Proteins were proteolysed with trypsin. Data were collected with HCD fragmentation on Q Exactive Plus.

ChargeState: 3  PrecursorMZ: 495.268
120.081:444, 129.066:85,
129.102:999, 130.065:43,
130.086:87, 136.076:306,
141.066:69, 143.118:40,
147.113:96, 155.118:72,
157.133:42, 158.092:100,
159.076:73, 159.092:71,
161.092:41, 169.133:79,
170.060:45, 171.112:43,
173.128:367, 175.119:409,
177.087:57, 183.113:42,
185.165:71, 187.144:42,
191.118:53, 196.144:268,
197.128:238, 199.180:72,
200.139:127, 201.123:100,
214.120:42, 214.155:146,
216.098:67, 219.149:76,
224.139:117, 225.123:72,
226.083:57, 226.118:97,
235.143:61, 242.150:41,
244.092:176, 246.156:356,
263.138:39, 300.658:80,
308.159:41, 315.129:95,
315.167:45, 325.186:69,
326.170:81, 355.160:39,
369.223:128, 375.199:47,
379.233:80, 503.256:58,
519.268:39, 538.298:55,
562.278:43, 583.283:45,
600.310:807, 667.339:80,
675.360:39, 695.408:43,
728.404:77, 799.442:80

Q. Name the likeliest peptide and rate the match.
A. QLTVNEAKPQEAR (prob. 99%)

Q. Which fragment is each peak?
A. y5 at 600.31, y1 at 175.12, y2 at 246.16, a2 at 214.16, b2-18 at 224.14, y1-17 at 158.09, internal-NEA at 315.13, b3-17 at 326.17, y5^2+ at 300.66, y7 at 799.44, b6-18 at 667.34, y6 at 728.40, b2-17 at 225.12, b3-18 at 325.19, y4 at 503.26, b5-18 at 538.30, y3 at 375.20, internal-TVN at 315.17, y5-17 at 583.28, b2 at 242.15, internal-PQE at 355.16

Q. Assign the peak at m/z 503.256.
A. At m/z 503.256 the ion is y4, which denotes the last 4 residues (QEAR), charge 1+.

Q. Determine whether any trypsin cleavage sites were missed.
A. Count: 0.

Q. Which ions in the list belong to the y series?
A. y1, y2, y3, y4, y5, y6 and y7.